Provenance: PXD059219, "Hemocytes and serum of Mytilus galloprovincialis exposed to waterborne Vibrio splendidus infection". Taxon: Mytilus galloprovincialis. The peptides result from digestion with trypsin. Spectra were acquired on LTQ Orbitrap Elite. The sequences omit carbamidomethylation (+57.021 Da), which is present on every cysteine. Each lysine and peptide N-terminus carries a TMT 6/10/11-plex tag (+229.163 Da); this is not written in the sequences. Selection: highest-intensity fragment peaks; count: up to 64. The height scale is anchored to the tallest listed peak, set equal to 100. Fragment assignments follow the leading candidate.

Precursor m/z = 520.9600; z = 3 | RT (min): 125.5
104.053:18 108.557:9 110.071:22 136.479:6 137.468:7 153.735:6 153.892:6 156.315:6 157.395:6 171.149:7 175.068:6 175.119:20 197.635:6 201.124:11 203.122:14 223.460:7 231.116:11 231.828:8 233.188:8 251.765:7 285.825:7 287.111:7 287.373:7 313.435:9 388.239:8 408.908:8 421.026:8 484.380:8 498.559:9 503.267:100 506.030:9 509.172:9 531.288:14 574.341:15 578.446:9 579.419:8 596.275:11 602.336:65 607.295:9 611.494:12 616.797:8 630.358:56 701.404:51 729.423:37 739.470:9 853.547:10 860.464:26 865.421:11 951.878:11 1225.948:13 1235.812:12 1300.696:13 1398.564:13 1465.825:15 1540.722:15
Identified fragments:
- 175.119: y1
- 531.288: y4
- 630.358: y5
- 729.423: y6
- 860.464: y7
- 388.239: b2
- 503.267: b3
- 602.336: b4
- 701.404: b5
- 574.341: a4
- 203.122: VM-CO internal
- 231.116: VM internal
- 104.053: Imm-M
Likeliest peptide: SADVVMVVEQVR (firm)
Elemental formula: C64[13C]4H118N17[15N]O21S
Theoretical neutral mass: 1559.8544 Da
Bond coverage: 8 of 11
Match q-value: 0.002
Order taken from the database: S1-A2, E9-V11